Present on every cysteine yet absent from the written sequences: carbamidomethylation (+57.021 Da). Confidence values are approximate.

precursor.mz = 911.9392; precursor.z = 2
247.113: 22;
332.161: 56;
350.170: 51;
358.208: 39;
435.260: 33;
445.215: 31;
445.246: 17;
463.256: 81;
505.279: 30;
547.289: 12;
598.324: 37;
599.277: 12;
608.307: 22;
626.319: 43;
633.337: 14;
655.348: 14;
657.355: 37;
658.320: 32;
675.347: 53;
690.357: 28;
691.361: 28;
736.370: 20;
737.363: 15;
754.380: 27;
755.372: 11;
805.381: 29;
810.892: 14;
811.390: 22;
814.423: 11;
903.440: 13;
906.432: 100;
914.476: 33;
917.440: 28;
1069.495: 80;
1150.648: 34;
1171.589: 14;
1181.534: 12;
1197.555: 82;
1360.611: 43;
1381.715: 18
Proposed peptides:
1) TTFLYQYTDGQFNPK (confidence 0.99)
Mass error: +3.6 ppm; Matched intensity: 71%; Bonds covered: 11 of 14; Residues whose order the peaks leave open: N13-K15
Ion assignments:
- 358.208: y3
- 505.279: y4
- 633.337: y5
- 690.357: y6
- 805.381: y7
- 906.432: y8
- 1069.495: y9
- 1197.555: y10
- 599.277: y10^2+
- 1360.611: y11
- 737.363: y12^2+
- 810.892: y13^2+
- 350.170: b3
- 463.256: b4
- 626.319: b5
- 754.380: b6
- 917.440: b7
- 332.161: b3-18
- 445.246: b4-18
- 608.307: b5-18
- 736.370: b6-18
- 435.260: a4
- 598.324: a5
- 811.390: y13^2+ iso1

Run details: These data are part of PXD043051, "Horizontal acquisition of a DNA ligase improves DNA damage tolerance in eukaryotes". The origin of the sample is Adineta vaga. Sample details: material: whole animal soluble protein extract. The proteins had been digested by trypsin. Spectra were acquired on timsTOF Pro.